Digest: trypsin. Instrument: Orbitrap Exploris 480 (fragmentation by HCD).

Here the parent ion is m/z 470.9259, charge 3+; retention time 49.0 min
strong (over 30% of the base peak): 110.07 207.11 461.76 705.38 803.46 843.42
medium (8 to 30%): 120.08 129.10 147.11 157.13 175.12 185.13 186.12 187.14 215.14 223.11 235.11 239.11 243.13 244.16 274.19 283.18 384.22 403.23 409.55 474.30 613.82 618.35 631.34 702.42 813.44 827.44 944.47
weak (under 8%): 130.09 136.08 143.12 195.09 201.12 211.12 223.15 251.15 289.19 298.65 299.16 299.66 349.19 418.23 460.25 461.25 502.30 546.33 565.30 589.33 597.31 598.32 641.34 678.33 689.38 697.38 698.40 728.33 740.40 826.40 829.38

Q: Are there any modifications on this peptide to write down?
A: Negative.

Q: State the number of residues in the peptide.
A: Residue count: 13.

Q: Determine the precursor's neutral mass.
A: Computed: 1409.756 Da. Method: (m/z − 1.00728) × 3.

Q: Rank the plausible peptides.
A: LAPGKTPDEVEVR (confidence 0.99)

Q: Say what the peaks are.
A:
| m/z | ion |
|---|---|
| 175.12 | y1 |
| 274.19 | y2 |
| 403.23 | y3 |
| 502.30 | y4 |
| 631.34 | y5 |
| 843.42 | y7 |
| 944.47 | y8 |
| 565.30 | y10²⁺ |
| 613.82 | y11²⁺ |
| 409.55 | y11³⁺ |
| 185.13 | b2 |
| 826.40 | y7-NH3 |
| 157.13 | a2 |
Probably mixed in: SFSSIEAAK (2+), giving y1 147.11, b2 235.11, y3 289.19, y4 418.23, y6 618.35, y7 705.38